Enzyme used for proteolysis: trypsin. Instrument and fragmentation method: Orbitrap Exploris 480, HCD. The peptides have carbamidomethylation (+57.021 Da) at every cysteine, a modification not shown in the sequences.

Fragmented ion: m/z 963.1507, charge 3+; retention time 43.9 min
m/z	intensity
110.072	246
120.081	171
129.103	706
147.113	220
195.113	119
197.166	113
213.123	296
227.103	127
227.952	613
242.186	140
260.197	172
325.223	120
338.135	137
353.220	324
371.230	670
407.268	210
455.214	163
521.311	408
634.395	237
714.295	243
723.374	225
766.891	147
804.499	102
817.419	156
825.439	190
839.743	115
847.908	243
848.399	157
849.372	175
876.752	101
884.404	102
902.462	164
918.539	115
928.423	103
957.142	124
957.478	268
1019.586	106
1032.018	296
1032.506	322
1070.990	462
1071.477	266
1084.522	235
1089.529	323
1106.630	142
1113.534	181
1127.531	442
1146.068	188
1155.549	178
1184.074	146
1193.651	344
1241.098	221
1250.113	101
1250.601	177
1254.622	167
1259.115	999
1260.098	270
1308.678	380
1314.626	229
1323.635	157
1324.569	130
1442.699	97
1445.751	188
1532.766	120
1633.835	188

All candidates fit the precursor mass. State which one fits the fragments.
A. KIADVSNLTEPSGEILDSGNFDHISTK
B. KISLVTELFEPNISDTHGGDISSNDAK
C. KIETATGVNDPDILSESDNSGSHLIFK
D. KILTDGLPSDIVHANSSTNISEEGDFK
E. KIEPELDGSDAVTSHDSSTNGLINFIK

E

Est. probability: 0.99
Ion assignments:
  147.113 y1
  260.197 y2
  407.268 y3
  521.311 y4
  634.395 y5
  804.499 y7
  918.539 y8
  1019.586 y9
  1106.630 y10
  1193.651 y11
  1308.678 y12
  1445.751 y13
  723.374 y13^2
  1532.766 y14
  766.891 y14^2
  1633.835 y15
  817.419 y15^2
  902.462 y17^2
  1032.018 y20^2
  1089.529 y21^2
  1146.068 y22^2
  1259.115 y24^2
  839.743 y24^3
  1323.635 y25^2
  242.186 b2
  371.230 b3
  825.439 b7
  1084.522 b10
  1155.549 b11
  1254.622 b12
  1442.699 b14
  847.908 b16^2
  1070.990 b21^2
  1127.531 b22^2
  1184.074 b23^2
  1241.098 b24^2
  1314.626 b25^2
  129.103 y1-18
  1250.113 y24-18^2
  1250.601 y24-17^2
  353.220 b3-18
  957.142 precursor-18^3
  957.478 precursor-17^3
  227.103 internal-EP
  455.214 internal-PELD
  110.072 immonium H
  120.081 immonium F